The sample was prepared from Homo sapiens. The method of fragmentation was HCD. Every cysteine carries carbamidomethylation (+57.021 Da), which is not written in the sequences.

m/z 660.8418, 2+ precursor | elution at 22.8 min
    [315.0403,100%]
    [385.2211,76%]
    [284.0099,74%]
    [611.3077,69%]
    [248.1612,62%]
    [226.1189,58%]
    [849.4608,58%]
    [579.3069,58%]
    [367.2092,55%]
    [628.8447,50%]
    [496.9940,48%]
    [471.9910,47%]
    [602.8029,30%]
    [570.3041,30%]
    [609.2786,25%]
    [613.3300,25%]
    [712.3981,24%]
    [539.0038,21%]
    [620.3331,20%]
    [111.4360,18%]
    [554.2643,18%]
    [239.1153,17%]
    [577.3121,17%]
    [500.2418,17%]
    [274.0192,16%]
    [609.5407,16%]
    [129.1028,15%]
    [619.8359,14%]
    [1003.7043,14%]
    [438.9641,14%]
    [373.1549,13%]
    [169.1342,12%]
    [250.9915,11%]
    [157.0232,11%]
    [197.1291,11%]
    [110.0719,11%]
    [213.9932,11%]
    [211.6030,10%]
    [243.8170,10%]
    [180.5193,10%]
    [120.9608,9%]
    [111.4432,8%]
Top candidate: VPQM(+15.99)HVIDHTK (high, 99%)
Modified residues: oxidation on M4 | Precursor error: +2.6 ppm | Explained intensity: 49% | Bond coverage: 8 of 10 | Protein match: Glutamine amidotransferase-like class 1 domain-containing protein 3, mitochondrial (GATD3, P0DPI2) | Location: 84-94 | Taxon: Homo sapiens | Residues whose order the peaks leave open: Q3-M4, T10-K11
Ion assignments:
    [315.0403,100%] [?]
    [385.2211,76%] [y3]
    [284.0099,74%] [?]
    [611.3077,69%] [y10^2+]
    [248.1612,62%] [y2]
    [226.1189,58%] [?]
    [849.4608,58%] [y7]
    [579.3069,58%] [y10-64^2+]
    [367.2092,55%] [y3-18]
    [628.8447,50%] [p-64^2+]
    [496.9940,48%] [?]
    [471.9910,47%] [?]
    [602.8029,30%] [?]
    [570.3041,30%] [?]
    [609.2786,25%] [b5]
    [613.3300,25%] [y5]
    [712.3981,24%] [y6]
    [539.0038,21%] [?]
    [620.3331,20%] [?]
    [111.4360,18%] [?]
    [554.2643,18%] [y9-17^2+]
    [239.1153,17%] [?]
    [577.3121,17%] [?]
    [500.2418,17%] [y4]
    [274.0192,16%] [?]
    [609.5407,16%] [?]
    [129.1028,15%] [y1-18]
    [619.8359,14%] [?]
    [1003.7043,14%] [?]
    [438.9641,14%] [?]
    [373.1549,13%] [int(PQM(+15.99))]
    [169.1342,12%] [a2]
    [250.9915,11%] [?]
    [157.0232,11%] [?]
    [197.1291,11%] [b2]
    [110.0719,11%] [imm. H]
    [213.9932,11%] [?]
    [211.6030,10%] [?]
    [243.8170,10%] [?]
    [180.5193,10%] [?]
    [120.9608,9%] [?]
    [111.4432,8%] [?]